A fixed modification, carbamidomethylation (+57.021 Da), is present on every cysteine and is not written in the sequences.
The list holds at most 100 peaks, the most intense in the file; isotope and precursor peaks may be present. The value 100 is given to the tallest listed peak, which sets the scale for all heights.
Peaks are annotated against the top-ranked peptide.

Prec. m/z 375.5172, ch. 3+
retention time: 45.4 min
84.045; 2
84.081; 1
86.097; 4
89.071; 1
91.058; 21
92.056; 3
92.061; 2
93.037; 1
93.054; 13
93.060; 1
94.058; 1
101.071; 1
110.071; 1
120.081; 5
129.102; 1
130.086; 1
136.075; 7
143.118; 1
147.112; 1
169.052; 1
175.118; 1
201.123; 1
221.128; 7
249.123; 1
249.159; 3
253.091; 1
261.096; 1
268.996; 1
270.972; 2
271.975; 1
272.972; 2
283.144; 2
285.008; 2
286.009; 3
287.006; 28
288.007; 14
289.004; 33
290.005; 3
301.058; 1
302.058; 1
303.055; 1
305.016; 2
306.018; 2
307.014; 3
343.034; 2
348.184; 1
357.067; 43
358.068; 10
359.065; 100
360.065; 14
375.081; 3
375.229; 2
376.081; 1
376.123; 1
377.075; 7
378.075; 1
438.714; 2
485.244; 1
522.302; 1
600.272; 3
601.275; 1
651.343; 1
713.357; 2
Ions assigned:
m/z 147.112: y1+ +K
m/z 348.184: y3+ +NS
m/z 485.244: y4+ +H
m/z 600.272: y5+ +D
m/z 713.357: y6+ +I
m/z 438.714: y7++ +Y
m/z 249.123: b2+ +TF
m/z 129.102: y1-H2O+
m/z 130.086: y1-NH3+
m/z 221.128: a2+
m/z 84.081: imm(K-NH3)
m/z 86.097: imm(L/I)
m/z 110.071: imm(H)
m/z 120.081: imm(F)
m/z 136.075: imm(Y)
m/z 601.275: y5+ iso1
Peptide call: TFYIDHNSK
Certainty: 90%
Next best: n/a
Theoretical neutral mass: 1123.5298 Da
Mass error: -0.0 ppm
From protein: E3 ubiquitin-protein ligase NEDD4-like (NEDD4L, Q96PU5)
Organism: Homo sapiens
Residues the ladder does not order: T1-F2, N7-S8

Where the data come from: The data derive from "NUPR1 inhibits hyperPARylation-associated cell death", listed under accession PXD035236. Sampled organism(s): Homo sapiens. Protein digestion was performed with trypsin. Spectra from Q Exactive Plus, fragmentation method HCD.